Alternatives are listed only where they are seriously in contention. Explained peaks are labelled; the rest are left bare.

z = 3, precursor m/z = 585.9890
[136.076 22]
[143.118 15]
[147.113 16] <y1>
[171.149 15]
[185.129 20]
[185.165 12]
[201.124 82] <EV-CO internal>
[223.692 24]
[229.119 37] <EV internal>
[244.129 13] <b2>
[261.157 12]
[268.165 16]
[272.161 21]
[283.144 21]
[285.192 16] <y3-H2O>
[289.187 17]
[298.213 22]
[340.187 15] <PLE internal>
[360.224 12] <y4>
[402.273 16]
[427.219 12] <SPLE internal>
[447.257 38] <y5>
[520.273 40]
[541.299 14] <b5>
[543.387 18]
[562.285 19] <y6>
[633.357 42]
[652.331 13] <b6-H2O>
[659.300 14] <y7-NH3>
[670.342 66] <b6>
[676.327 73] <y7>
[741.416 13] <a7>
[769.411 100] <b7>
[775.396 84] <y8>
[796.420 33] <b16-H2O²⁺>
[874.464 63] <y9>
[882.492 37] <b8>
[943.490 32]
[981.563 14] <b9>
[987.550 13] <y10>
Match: KDSPLEVIVVNDSGGVK
Posterior probability: 0.99
Modifications: none
Formula: C76H130N20O27
Calculated mass: 1754.9414 Da
Mass error: +2.1 ppm
Cleavages seen: 11 of 16
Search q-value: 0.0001
From protein: Glyceraldehyde-3-phosphate dehydrogenase (KK1_019487, A0A151TCW6)
Residues: 102-118
Residues the ladder does not order: K1-D2, S3-L5, G14-V16

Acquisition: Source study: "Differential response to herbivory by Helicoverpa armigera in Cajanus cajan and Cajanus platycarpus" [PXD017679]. The sample originates from Cajanus cajan. For digestion, trypsin was used. Measurements were performed with Q Exactive HF as the instrument.